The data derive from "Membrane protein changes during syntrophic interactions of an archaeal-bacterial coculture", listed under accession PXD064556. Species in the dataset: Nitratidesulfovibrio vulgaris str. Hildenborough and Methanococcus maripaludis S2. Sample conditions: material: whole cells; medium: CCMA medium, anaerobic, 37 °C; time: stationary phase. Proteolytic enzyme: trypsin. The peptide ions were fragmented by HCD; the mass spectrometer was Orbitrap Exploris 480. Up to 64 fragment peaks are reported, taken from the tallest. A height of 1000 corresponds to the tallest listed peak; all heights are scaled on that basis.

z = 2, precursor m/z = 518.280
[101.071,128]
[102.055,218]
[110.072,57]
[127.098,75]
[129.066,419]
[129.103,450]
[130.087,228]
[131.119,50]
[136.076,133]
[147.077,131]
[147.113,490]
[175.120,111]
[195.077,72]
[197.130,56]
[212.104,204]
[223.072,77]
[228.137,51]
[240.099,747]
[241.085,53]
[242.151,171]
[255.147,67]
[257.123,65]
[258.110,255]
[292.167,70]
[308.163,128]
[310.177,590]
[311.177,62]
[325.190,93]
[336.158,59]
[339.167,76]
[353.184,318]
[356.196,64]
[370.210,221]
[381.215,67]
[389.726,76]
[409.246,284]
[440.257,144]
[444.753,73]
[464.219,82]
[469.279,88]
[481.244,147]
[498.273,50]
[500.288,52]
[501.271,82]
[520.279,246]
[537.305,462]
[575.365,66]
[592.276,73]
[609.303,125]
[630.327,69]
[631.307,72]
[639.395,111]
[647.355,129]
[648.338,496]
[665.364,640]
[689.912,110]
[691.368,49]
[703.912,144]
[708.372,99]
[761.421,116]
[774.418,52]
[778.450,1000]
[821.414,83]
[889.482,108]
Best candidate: EQLQQVYK
Match probability: 99%
PTMs: none
Bonds covered: 6 of 7
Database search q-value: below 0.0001
Source protein: Formate dehydrogenase, alpha subunit, selenocysteine-containing (fdnG-1, Q72EJ1)
Residues: 380-387
Organism: Nitratidesulfovibrio vulgaris
Observed mass: 1034.545 Da
Residues whose order the peaks leave open: E1-Q2
Fragment annotation:
101.071: immonium Q
102.055: a1
129.103: y1-H2O
130.087: y1-NH3
136.076: immonium Y
147.113: y1
228.137: internal QV
240.099: b2-H2O
241.085: b2-NH3
242.151: internal QL
257.123: internal QQ
258.110: b2
292.167: y2-H2O
310.177: y2
353.184: b3-H2O
356.196: internal QQV
370.210: internal QLQ
381.215: y6-NH3++
389.726: y6++
409.246: y3
469.279: internal LQQV
481.244: b4-H2O
498.273: internal QLQQ
520.279: y4-NH3
537.305: y4
609.303: b5-H2O
648.338: y5-NH3
665.364: y5
708.372: b6-H2O
761.421: y6-NH3
778.450: y6
889.482: y7-NH3